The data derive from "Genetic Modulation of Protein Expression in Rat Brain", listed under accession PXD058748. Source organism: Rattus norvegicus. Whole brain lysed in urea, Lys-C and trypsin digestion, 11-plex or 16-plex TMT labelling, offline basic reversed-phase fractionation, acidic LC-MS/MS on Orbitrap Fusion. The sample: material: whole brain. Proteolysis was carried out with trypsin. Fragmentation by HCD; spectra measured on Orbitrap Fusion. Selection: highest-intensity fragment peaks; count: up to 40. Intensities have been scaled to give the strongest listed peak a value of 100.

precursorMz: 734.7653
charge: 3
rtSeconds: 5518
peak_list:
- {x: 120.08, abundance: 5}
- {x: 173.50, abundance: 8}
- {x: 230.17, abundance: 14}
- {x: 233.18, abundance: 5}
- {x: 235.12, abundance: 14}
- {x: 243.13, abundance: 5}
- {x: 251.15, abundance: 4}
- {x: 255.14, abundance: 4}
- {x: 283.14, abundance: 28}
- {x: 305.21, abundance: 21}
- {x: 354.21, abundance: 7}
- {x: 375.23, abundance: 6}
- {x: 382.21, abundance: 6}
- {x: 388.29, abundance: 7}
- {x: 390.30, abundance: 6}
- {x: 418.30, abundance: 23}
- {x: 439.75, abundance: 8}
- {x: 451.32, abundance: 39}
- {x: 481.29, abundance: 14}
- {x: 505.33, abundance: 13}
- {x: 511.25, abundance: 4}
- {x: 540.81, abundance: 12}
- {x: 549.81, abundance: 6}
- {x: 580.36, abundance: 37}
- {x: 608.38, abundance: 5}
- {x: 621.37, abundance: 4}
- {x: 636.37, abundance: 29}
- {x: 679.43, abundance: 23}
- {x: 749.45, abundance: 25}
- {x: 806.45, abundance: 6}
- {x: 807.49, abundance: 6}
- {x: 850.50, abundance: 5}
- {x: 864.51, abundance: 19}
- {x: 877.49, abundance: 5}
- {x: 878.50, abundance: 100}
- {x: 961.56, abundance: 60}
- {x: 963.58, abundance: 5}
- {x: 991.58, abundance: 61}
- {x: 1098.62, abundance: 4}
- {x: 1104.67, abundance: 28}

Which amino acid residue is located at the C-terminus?
Lysine [K].

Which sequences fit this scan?
[TMTpro]-LSMLEIIHPGQVEK[TMTpro] (prob. 0.99)

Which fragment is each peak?
m/z 235.12: int(HP)
m/z 243.13: int(LE)
m/z 251.15: int(IH)
m/z 283.14: int(PGQ)
m/z 305.21: tag ion
m/z 382.21: int(PGQV)
m/z 390.30: a1+
m/z 418.30: b1+
m/z 451.32: y1+
m/z 481.29: y6++
m/z 505.33: b2+
m/z 511.25: int(PGQVE)
m/z 540.81: y7-H2O++
m/z 549.81: y7++
m/z 580.36: y2+
m/z 608.38: a3+
m/z 621.37: b8++
m/z 636.37: b3+
m/z 679.43: y3+
m/z 749.45: b4+
m/z 807.49: y4+
m/z 850.50: a5+
m/z 864.51: y5+
m/z 878.50: b5+
m/z 961.56: y6+
m/z 963.58: a6+
m/z 991.58: b6+
m/z 1098.62: y7+
m/z 1104.67: b7+

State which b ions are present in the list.
b1, b2, b3, b4, b5, b6, b7 and b8.

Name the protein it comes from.
IQ calmodulin-binding motif-containing protein 1 (Iqcb1, A0A8I5ZLP5), residues 368 to 381; the same sequence is also encoded elsewhere (other genes: 1).

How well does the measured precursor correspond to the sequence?
Referenced to the computed m/z of 734.7652, the error is +0.1 ppm.

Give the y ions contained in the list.
y1, y2, y3, y4, y5, y6 and y7.